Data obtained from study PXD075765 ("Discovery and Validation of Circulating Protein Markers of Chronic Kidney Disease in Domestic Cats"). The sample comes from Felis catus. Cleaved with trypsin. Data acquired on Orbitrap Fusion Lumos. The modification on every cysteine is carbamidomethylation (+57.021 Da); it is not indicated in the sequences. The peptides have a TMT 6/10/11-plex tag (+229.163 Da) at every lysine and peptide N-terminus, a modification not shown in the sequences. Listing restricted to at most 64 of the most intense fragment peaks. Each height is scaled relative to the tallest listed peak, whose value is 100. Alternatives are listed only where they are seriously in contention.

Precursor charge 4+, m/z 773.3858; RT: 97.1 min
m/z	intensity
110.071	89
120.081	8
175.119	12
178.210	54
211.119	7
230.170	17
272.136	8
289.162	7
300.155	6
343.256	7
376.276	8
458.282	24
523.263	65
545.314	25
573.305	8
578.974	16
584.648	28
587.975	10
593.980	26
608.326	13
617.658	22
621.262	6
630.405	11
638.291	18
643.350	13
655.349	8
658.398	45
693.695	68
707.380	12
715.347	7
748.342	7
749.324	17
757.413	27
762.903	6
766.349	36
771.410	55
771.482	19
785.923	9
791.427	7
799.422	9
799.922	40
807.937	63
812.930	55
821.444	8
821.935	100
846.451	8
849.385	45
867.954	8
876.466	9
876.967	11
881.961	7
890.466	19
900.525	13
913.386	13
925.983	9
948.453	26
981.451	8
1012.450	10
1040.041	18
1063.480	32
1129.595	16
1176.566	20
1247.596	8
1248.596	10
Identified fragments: y1+ 175.119; y2+ 289.162; y4+ 523.263; y5+ 638.291; y6+ 766.349; y7+ 913.386; y8+ 1012.450; b1+ 343.256; b2+ 458.282; b3+ 545.314; b4+ 658.398; b5+ 771.482; b6+ 900.525; b8+ 1129.595; b9++ 643.350; b10++ 707.380; b11++ 771.410; b12++ 821.935; b13++ 890.466; b13+++ 593.980; b14++ 925.983; b14+++ 617.658; b15+++ 655.349; b16++ 1040.041; b16+++ 693.695; y2-NH3+ 272.136; y5-NH3+ 621.262; y6-H2O+ 748.342; y6-NH3+ 749.324; y7-CH4SO+ 849.385; y8-CH4SO+ 948.453; y9-CH4SO+ 1063.480; y10-CH4SO+ 1176.566; y11-CH4SO+ 1247.596; b11-NH3++ 762.903; b12-H2O++ 812.930; a4+ 630.405; int. ALD 300.155; immonium H 110.071; immonium F 120.081; cleaved tag 230.170; y11-CH4SO+ isotope 1248.596
Suggested sequence: IDSLLENDRQQTHALDVM[+15.9949]QDSFNR, firm
Formula: C126[13C]4H209N38[15N]O46S
Precursor mass error: +3.3 ppm
Backbone bonds with an ion: 21 of 23
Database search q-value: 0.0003
Protein match: Clusterin (CLU, A0ABI7ZKA1)
Protein's organism: Felis catus